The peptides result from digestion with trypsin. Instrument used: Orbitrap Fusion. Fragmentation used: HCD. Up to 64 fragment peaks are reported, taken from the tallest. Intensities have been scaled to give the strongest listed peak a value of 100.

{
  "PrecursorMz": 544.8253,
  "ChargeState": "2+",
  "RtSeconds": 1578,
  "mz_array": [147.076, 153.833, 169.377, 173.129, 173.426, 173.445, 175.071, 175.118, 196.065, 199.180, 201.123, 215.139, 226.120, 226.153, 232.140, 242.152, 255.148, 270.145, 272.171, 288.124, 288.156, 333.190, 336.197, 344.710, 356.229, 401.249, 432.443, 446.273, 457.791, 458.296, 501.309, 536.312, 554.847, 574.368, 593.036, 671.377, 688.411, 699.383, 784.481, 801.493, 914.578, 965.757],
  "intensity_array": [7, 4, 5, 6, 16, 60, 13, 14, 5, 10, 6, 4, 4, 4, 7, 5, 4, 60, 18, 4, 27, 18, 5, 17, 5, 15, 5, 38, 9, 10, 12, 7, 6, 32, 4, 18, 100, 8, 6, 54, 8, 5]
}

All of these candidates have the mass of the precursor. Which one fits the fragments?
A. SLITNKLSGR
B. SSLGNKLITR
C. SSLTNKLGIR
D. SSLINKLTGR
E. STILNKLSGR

The peptide is SSLINKLTGR (D). The matched b and y ions number 4 for A, 8 for B, 8 for C, 14 for D and 3 for E.

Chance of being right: 0.99
Fragment ions:
m/z 147.076: a2
m/z 173.129: internal SL-CO
m/z 175.071: b2
m/z 175.118: y1
m/z 201.123: internal SL
m/z 215.139: internal LT
m/z 232.140: y2
m/z 270.145: b3-H2O
m/z 288.156: b3
m/z 333.190: y3
m/z 336.197: y6-NH3²⁺
m/z 344.710: y6²⁺
m/z 356.229: internal INK
m/z 401.249: y7²⁺
m/z 446.273: y4
m/z 457.791: y8²⁺
m/z 458.296: y8²⁺ 13C
m/z 501.309: y9²⁺
m/z 536.312: precursor-NH3²⁺
m/z 574.368: y5
m/z 671.377: y6-NH3
m/z 688.411: y6
m/z 801.493: y7
m/z 914.578: y8